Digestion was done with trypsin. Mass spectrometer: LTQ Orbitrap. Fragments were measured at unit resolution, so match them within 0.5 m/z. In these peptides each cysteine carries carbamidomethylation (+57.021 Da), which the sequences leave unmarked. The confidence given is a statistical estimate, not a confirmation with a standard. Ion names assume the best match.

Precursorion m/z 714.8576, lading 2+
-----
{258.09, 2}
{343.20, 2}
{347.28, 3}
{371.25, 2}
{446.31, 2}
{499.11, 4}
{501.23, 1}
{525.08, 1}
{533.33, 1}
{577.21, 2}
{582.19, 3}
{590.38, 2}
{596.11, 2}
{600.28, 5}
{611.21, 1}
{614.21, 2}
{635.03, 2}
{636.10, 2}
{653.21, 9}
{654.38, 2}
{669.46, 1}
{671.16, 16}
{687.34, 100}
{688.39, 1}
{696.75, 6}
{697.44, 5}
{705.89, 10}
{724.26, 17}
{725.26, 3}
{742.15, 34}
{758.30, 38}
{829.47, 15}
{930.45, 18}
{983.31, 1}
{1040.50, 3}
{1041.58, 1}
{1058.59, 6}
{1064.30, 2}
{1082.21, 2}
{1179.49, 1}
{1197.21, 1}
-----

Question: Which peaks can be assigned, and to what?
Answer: 347.28 y3, 499.11 b5, 582.19 b6-18, 600.28 b6, 635.03 y13-18(2+), 653.21 b7-18, 671.16 b7, 687.34 y7, 688.39 y7 13C, 705.89 prec-18(2+), 724.26 b8-18, 742.15 b8, 758.30 y8, 829.47 y9, 930.45 y10, 1040.50 y11-18, 1058.59 y11

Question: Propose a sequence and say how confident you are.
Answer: AADLQTAAPGSVDGR, firm, 99%

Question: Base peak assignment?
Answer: Assignment for m/z 687.34: y7, i.e. the last 7 residues (PGSVDGR), charge 1+.

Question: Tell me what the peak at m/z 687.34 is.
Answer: Assignment for m/z 687.34: y7, i.e. the last 7 residues (PGSVDGR), charge 1+.

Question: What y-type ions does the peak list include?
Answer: y3, y7, y8, y9, y10 and y11.